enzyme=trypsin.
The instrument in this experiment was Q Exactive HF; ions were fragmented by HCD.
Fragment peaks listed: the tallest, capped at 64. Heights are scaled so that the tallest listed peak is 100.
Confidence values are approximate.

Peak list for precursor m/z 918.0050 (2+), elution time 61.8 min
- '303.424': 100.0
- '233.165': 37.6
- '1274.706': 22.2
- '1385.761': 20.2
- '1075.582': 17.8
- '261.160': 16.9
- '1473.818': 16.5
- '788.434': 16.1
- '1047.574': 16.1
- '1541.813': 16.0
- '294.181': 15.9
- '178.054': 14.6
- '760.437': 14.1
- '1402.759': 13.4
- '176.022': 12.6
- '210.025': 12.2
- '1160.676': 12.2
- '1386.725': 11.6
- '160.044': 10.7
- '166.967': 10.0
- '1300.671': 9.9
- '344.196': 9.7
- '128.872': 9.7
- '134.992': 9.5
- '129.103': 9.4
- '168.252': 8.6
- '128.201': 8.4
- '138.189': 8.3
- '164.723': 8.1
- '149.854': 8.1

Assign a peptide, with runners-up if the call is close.
LFTAQNIMRPQIQFK - 99%

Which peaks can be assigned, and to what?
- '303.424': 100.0 [none]
- '233.165': 37.6 [a2]
- '1274.706': 22.2 [y10]
- '1385.761': 20.2 [y11-NH3]
- '1075.582': 17.8 [b9]
- '261.160': 16.9 [b2]
- '1473.818': 16.5 [y12]
- '788.434': 16.1 [b7]
- '1047.574': 16.1 [y8]
- '1541.813': 16.0 [b13]
- '294.181': 15.9 [y2]
- '178.054': 14.6 [none]
- '760.437': 14.1 [y6]
- '1402.759': 13.4 [y11]
- '176.022': 12.6 [none]
- '210.025': 12.2 [none]
- '1160.676': 12.2 [y9]
- '1386.725': 11.6 [none]
- '160.044': 10.7 [none]
- '166.967': 10.0 [none]
- '1300.671': 9.9 [b11]
- '344.196': 9.7 [b3-H2O]
- '128.872': 9.7 [none]
- '134.992': 9.5 [none]
- '129.103': 9.4 [y1-H2O]
- '168.252': 8.6 [none]
- '128.201': 8.4 [none]
- '138.189': 8.3 [none]
- '164.723': 8.1 [none]
- '149.854': 8.1 [none]

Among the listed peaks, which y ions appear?
y2, y6, y8, y9, y10, y11 and y12.

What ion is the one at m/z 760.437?
m/z 760.437 corresponds to y6, i.e. the last 6 residues (PQIQFK), charge 1+.

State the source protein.
Exosome complex component 10 homolog (Dvir\GJ23053, B4M173), residues 186 to 200.